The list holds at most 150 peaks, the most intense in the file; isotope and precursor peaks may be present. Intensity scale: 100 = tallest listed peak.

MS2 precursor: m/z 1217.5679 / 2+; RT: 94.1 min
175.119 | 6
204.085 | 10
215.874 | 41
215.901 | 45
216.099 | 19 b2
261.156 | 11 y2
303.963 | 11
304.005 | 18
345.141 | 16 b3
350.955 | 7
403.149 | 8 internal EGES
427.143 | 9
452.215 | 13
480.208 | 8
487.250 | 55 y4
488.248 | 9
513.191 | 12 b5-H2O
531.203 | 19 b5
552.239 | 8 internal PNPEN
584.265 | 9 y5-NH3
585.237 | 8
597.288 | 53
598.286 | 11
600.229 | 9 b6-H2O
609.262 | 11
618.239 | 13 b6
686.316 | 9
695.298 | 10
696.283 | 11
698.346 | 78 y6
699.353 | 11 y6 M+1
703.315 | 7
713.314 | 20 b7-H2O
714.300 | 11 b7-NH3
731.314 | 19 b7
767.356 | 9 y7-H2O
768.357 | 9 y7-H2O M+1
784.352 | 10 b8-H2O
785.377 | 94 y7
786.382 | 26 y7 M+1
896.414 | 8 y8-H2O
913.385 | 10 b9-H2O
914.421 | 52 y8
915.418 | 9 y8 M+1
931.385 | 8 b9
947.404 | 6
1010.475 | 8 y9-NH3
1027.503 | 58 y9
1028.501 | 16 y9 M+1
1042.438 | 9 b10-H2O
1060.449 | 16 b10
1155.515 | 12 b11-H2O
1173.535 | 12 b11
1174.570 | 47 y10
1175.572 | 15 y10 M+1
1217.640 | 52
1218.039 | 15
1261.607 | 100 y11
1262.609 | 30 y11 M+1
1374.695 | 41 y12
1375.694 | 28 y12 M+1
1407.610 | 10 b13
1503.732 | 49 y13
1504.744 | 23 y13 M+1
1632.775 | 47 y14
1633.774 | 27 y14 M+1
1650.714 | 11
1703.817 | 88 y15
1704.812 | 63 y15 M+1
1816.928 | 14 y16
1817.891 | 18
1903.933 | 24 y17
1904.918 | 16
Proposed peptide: SQEGESIAEEISFLESPNPENK (99%)
Molecular formula: C103H160N26O42
Matched intensity: 76%
Backbone bonds with an ion: 16 of 21
Source protein: Protein sel-1 homolog 1 (SEL1L, F1MGJ5)
Protein positions: 81-102
Organism: Bos taurus

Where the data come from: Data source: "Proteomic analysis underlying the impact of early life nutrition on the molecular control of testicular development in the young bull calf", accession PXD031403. Biological source: Bos taurus. Conditions of this sample: material: testes parenchyma. Protease for the digest: trypsin. For these measurements the instrument was Q Exactive and fragmentation was done by HCD.